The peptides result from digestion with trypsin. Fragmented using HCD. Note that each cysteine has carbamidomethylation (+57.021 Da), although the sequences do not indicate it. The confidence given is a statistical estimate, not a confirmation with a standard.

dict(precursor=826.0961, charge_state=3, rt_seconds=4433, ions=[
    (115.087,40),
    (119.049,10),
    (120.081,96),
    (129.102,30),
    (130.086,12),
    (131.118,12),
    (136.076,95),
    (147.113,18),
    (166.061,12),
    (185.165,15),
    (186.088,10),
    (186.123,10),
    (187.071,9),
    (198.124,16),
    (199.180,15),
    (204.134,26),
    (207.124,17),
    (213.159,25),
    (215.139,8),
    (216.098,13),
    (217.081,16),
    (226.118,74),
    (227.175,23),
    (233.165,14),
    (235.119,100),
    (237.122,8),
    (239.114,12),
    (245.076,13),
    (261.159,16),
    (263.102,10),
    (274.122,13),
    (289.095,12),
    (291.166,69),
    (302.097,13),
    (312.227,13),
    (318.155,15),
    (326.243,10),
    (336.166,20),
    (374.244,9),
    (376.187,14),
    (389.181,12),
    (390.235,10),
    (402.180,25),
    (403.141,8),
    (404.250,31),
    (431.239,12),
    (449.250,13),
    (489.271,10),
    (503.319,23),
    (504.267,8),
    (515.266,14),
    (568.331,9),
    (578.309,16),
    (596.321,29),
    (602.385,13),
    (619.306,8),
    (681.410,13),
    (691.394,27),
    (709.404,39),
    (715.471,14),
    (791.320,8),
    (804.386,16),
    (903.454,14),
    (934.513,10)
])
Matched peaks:
- y1, 147.113
- y3, 291.166
- y4, 390.235
- y6, 619.306
- y8, 804.386
- y9, 903.454
- b2, 274.122
- b3, 402.180
- b4, 515.266
- y1-H2O, 129.102
- y1-NH3, 130.086
- internal LIV, 326.243
- imm. F, 120.081
Assignment: LCQLLDEFSQILIVNADNVGSK 0.90
PTMs: only the fixed ones
Molecular formula: C108H178N28O36S
Calculated mass: 2475.2679 Da
Error: -0.6 ppm
Intensity explained: 25%
Backbone bonds with an ion: 9 of 21
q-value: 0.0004
Measured neutral mass: 2475.266 Da